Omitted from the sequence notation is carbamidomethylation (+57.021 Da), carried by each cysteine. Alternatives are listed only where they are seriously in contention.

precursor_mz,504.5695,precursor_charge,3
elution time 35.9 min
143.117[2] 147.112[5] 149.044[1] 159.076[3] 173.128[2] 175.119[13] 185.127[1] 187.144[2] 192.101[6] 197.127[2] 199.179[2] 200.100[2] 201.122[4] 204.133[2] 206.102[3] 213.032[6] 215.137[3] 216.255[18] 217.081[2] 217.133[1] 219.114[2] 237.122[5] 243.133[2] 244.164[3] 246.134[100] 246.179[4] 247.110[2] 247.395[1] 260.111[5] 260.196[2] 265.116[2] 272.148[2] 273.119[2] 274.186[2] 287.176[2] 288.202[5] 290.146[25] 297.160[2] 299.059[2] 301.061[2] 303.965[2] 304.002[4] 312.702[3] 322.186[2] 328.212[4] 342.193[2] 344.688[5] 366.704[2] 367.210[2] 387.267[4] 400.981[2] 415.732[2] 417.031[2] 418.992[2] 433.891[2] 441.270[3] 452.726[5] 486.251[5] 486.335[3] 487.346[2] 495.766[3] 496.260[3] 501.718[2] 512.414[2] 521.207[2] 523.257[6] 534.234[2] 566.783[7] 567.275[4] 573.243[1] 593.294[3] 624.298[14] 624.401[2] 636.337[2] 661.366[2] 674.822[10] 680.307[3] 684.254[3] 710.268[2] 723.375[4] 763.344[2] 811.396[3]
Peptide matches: {"YTDLDTDDRELR": 0.99}
Elemental formula: C62H98N18O26; Calculated mass: 1510.6900 Da; Precursor mass error: -2.2 ppm; Backbone bonds with an ion: 8 of 11; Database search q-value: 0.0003; From protein: FRAS1-related extracellular matrix protein 2 (FREM2, F1MFH3); Protein positions: 728-739; Organism: Bos taurus; Measured neutral mass: 1510.687 Da; Stretches of unproven order: L4-D5, T6-D7, R9-E10
Peak annotations:
- 175.119: y1
- 288.202: y2
- 287.176: y4^2
- 344.688: y5^2
- 452.726: y7^2
- 566.783: y9^2
- 624.298: y10^2
- 674.822: y11^2
- 265.116: b2
- 501.718: y8-NH3^2
- 247.110: b2-H2O
- 237.122: a2

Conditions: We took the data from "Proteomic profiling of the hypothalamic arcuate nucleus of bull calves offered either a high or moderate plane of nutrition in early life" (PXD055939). The sample is from Bos taurus. Experimental condition: material: hypothalamic arcuate nucleus. The proteins underwent trypsin digestion. MS2 spectra: HCD, acquired on Q Exactive HF.